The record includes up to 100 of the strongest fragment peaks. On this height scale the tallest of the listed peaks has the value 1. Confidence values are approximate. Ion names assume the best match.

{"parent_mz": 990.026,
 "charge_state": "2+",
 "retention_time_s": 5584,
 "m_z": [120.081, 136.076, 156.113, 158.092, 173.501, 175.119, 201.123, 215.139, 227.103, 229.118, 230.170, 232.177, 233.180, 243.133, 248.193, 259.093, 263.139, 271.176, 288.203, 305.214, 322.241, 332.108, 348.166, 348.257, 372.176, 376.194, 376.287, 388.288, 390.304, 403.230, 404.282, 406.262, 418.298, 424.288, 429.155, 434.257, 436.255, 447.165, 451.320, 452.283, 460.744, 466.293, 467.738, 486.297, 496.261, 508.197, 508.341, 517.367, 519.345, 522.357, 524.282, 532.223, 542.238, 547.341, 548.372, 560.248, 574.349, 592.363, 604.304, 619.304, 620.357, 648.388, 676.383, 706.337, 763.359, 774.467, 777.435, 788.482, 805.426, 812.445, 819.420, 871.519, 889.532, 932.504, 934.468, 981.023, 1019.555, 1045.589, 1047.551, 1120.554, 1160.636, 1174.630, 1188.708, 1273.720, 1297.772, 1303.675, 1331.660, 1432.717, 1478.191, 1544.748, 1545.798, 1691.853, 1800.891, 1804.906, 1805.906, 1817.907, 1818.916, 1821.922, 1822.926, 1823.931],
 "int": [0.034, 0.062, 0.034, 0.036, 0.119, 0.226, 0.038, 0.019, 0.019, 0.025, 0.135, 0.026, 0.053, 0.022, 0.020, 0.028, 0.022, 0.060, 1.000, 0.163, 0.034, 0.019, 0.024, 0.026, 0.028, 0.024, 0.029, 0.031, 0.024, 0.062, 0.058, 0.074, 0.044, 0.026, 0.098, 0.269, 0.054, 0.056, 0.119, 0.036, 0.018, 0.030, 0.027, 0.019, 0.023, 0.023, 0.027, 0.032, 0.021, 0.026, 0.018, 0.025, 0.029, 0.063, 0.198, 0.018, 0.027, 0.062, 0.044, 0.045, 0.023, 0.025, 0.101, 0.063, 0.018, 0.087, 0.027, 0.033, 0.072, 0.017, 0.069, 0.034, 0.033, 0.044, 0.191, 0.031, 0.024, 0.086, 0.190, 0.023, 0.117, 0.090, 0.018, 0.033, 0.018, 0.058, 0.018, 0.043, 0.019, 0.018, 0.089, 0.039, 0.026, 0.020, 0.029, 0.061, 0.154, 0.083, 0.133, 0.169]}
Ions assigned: {"y1 +R": 175.119, "y2 +L": 288.203, "y3 +D": 403.230, "y5 +SE": 619.304, "y6 +S": 706.337, "y7 +L": 819.420, "y8 +L": 932.504, "y9 +L": 1045.589, "y10 +E": 1174.630, "y11 +E": 1303.675, "y12 +E": 1432.717, "y13 +L": 1545.798, "b1 +[TMTpro]-E": 434.257, "b2 +L": 547.341, "b3 +E": 676.383, "b4 +E": 805.426, "b5 +E": 934.468, "b6 +L": 1047.551, "b7 +L": 1160.636, "b8 +L": 1273.720, "b12": 1691.853, "y1-NH3": 158.092, "y2-NH3": 271.176, "a1": 406.262, "a2": 519.345, "a3": 648.388, "a4": 777.435, "a6": 1019.555, "precursor-H2O++": 981.023, "LS internal": 201.123, "LE-CO internal": 215.139, "DL internal": 229.118, "LE internal": 243.133, "EE internal": 259.093, "SED internal": 332.108, "LEE internal": 372.176, "intact tag": 305.214}
Call: [TMTpro]-ELEEELLLSSEDLR, high
Elemental formula: C79[13C]7H144N18[15N]2O32 | Calculated monoisotopic mass: 1978.0431 Da | Intensity explained: 55% | Protein: Breast cancer anti-estrogen resistance protein 3 homolog (Bcar3, D3ZAZ5) | Taxon: Rattus norvegicus | Neutral mass: 1978.037 Da | Stretches of unproven order: S10-E11

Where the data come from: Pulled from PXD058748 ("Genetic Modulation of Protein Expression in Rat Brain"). In terms of species, the sample is from Rattus norvegicus. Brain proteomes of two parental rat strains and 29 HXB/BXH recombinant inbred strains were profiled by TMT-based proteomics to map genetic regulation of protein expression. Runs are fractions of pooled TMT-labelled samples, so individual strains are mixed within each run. Experimental condition: material: whole brain. Peptides were produced with trypsin as the protease. Instrument: Orbitrap Fusion, HCD.